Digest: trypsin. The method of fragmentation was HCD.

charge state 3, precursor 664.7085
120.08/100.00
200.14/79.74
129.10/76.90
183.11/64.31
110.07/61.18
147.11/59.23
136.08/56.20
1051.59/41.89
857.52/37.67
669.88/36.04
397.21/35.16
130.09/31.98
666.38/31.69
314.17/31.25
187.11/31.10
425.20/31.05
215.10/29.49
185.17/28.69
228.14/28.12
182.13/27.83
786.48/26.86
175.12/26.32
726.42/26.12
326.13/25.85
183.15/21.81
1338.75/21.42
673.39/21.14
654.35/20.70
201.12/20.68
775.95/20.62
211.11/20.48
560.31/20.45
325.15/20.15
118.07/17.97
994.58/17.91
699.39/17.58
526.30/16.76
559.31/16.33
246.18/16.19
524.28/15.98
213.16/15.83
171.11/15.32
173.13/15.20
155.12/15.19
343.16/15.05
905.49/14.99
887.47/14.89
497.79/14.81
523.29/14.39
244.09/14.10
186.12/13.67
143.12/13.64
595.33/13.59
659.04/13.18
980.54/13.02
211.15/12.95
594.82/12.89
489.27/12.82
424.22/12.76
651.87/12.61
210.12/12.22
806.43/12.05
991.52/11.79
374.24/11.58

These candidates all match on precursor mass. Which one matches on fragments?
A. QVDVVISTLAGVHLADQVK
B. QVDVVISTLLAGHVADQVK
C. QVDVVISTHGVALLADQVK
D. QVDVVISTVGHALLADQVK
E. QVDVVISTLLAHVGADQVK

D
In terms of matched b and y ions, the counts are 12 for A, 11 for B, 14 for C, 18 for D and 11 for E.

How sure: 99%
Annotation: 110.07 immonium H | 129.10 y1-H2O | 130.09 y1-NH3 | 147.11 y1 | 173.13 IS-CO internal | 183.11 IS-H2O internal | 185.17 VI-CO internal | 187.11 VD-CO internal | 200.14 a2 | 201.12 IS internal | 210.12 b2-H2O | 211.11 b2-NH3 | 213.16 VI internal | 215.10 VD internal | 228.14 b2 | 244.09 DQ internal | 246.18 y2 | 314.17 VDV internal | 325.15 b3-H2O | 326.13 b3-NH3 | 343.16 b3 | 374.24 y3 | 424.22 b4-H2O | 425.20 b4-NH3 | 489.27 y4 | 497.79 y9²⁺ | 523.29 b5-H2O | 524.28 b5-NH3 | 526.30 y10²⁺ | 559.31 b11-H2O²⁺ | 560.31 y5 | 594.82 b12-H2O²⁺ | 659.04 prec-NH3³⁺ | 669.88 y13²⁺ | 673.39 y6 | 726.42 y14²⁺ | 775.95 y15²⁺ | 786.48 y7 | 857.52 y8 | 980.54 b10-H2O | 994.58 y9 | 1051.59 y10 | 1338.75 y13